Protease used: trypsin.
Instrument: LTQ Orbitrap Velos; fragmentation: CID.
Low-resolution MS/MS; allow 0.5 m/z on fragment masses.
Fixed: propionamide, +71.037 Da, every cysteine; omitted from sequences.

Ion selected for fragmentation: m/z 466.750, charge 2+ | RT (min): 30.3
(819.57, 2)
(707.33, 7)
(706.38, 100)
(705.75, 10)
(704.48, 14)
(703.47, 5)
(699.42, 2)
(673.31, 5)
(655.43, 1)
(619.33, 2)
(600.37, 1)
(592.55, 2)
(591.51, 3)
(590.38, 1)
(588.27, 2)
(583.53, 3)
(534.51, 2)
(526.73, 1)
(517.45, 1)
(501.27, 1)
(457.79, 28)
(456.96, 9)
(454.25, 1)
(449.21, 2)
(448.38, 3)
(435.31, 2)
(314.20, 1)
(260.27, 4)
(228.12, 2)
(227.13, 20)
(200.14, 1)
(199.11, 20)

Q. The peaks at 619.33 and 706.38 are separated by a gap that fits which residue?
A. The gap amounts to 87.05; the matching residue is serine (S) at residue mass 87.03.

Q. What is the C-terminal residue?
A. K, lysine.

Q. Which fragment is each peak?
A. y(2) +LK = 260.27, y(5) +EDD = 619.33, y(6) +S = 706.38, b(2) +LI = 227.13, b(6) = 673.31, a(2) = 199.11, p-H2O^2 = 457.79, y(6) iso1 = 707.33

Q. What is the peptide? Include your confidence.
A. LISEDDLK [0.99]